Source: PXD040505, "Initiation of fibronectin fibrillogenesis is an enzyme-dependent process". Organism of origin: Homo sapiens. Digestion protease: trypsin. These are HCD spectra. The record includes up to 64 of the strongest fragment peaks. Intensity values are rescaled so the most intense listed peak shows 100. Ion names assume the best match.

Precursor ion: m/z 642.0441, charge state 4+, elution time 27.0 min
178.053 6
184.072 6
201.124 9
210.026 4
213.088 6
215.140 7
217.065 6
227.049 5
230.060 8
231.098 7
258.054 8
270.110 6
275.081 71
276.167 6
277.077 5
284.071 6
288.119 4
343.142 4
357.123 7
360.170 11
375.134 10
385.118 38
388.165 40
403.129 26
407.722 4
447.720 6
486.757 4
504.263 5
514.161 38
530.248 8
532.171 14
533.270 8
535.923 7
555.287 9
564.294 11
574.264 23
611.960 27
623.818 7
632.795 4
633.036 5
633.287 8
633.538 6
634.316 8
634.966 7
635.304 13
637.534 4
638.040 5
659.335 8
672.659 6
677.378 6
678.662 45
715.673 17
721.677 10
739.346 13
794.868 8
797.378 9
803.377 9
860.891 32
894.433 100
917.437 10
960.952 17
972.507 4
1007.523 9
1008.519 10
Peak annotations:
y4: 564.294
y5: 677.378
y6++: 407.722
y8: 972.507
y8++: 486.757
y9++: 555.287
y10++: 623.818
y11++: 659.335
y12++: 739.346
y13++: 803.377
y13+++: 535.923
y14++: 860.891
y14+++: 574.264
y15++: 917.437
y15+++: 611.960
y16++: 960.952
y17+++: 678.662
y18+++: 721.677
b4: 403.129
b5: 532.171
y13-NH3++: 794.868
b2-H2O: 227.049
b3-H2O: 284.071
b4-H2O: 385.118
b5-H2O: 514.161
a2: 217.065
a4: 375.134
p-H2O++++: 637.534
internal-LS: 201.124
internal-TE-H2O: 213.088
internal-IT: 215.140
internal-TE: 231.098
internal-GTE-H2O: 270.110
internal-GTE: 288.119
Top candidate: C(pyrocam)TGTELSLDQC(cam)AHHGTHITC(cam)KR
Posterior probability: 0.70